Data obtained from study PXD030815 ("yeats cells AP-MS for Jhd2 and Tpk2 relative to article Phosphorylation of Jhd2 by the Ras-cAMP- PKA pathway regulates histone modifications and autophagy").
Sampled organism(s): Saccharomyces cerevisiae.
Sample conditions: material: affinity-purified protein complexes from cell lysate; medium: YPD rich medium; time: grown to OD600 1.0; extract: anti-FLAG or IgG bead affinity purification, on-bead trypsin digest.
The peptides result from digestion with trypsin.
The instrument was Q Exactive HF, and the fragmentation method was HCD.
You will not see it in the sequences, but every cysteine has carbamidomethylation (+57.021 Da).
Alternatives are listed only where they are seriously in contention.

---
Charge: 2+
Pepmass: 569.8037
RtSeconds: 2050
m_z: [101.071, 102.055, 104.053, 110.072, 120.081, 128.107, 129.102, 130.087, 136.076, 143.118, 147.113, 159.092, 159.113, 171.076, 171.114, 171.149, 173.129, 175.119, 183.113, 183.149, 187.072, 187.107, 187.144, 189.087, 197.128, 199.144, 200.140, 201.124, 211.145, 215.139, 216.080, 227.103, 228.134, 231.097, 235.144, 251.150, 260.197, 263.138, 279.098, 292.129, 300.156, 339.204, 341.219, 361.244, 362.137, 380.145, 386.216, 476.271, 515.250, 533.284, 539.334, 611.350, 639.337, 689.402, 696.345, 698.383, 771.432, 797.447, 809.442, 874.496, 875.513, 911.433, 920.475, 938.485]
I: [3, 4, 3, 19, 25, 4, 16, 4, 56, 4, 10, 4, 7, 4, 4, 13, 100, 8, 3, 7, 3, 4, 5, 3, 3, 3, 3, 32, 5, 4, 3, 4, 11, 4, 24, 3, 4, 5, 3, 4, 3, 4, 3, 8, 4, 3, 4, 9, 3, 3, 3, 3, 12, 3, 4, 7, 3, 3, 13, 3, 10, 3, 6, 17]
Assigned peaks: 102.055 is immonium E | 129.102 is y1-H2O+ | 130.087 is y1-NH3+ | 136.076 is immonium Y | 143.118 is GI-CO internal | 147.113 is y1+ | 171.114 is GI internal | 173.129 is a2+ | 183.113 is b2-H2O+ | 187.072 is EG internal | 187.144 is TL-CO internal | 197.128 is TL-H2O internal | 201.124 is b2+ | 215.139 is TL internal | 260.197 is y2+ | 279.098 is YD internal | 300.156 is IEG internal | 361.244 is y3+ | 362.137 is YDT-H2O internal | 380.145 is YDT internal | 476.271 is y4+ | 639.337 is y5+ | 809.442 is y7+ | 920.475 is y8-H2O+ | 938.485 is y8+
Possible peptides: {"SIEGIYDTLK": 0.99}
Modifications: none
Chemical formula: C51H83N11O18
Monoisotopic mass: 1137.5918 Da
Precursor mass error: +1.0 ppm
Explained intensity: 59%
Bond coverage: 7 of 9
Specificity: one end was not made by the enzyme
Order not shown by the fragments: S1-I2, G4-I5